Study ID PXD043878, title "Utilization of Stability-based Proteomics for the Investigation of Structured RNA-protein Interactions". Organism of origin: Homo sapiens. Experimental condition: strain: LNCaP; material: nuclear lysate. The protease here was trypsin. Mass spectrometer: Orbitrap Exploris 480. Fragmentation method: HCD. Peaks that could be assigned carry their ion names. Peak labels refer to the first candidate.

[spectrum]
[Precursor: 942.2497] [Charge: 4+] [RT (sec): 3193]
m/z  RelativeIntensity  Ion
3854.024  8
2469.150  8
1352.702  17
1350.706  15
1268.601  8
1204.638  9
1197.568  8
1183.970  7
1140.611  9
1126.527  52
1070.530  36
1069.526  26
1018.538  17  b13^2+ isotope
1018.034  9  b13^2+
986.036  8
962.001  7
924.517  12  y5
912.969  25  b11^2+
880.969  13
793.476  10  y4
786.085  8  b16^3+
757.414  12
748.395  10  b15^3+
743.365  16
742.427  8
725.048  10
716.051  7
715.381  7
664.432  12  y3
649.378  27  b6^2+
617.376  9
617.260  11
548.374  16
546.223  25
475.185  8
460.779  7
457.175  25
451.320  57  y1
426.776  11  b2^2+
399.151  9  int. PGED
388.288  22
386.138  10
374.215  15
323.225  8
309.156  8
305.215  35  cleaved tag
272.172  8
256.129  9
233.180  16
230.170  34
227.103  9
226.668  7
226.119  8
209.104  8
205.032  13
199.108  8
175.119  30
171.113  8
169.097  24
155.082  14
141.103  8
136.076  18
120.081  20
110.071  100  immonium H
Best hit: [TMTpro]-K[TMTpro]DGQM[Oxidation]LPGEDEPLHALVTANTMENVK[TMTpro]
Est. probability: 90%
PTMs: a TMTpro tag on the N-terminus, a TMTpro tag on K1, oxidation on M5 and a TMTpro tag on K26 | Chemical formula: C144[13C]21H272N36[15N]6O52S2 | Mass error: -5.4 ppm | Share of listed intensity explained: 33% | Protein's organism: Homo sapiens | Order taken from the database: K1-D2, G3-L6, P7-E11, P12-L13, H14-A15, V17-T21, N24-V25